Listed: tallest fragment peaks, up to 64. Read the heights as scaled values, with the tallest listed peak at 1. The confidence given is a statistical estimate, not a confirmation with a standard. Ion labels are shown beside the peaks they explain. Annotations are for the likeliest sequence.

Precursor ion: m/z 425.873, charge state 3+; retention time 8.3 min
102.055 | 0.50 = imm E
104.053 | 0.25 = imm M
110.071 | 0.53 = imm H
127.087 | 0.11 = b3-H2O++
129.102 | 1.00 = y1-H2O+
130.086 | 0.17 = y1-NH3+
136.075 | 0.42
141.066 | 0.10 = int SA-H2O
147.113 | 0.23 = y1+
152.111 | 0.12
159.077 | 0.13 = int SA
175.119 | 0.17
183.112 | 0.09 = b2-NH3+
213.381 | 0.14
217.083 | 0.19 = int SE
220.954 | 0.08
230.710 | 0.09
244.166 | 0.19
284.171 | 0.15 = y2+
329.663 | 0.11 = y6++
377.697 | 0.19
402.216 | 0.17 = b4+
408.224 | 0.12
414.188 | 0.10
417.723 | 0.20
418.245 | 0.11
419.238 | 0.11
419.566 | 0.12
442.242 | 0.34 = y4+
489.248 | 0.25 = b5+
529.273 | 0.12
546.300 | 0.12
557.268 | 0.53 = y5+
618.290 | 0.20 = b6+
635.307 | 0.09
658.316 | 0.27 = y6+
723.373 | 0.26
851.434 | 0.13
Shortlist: {"KAAMSETDSAHK": "99%"}
Intensity explained: 65%; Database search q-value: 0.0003; Precursor neutral mass: 1274.597 Da; Stretches of unproven order: K1-M4, S9-A10

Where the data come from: The origin of the sample is Maribacter sp. MAR_2009_72. Cells pelleted, bead-beating lysis, short SDS-PAGE run, in-gel trypsin digestion, C18 desalting; EASY-nLC 1200 with self-packed C18 column, 85 min gradient, Q Exactive HF data-dependent top 15 acquisition, label-free quantification. Digestion protease: trypsin. Peptides were fragmented with HCD and the spectra were recorded on Q Exactive HF.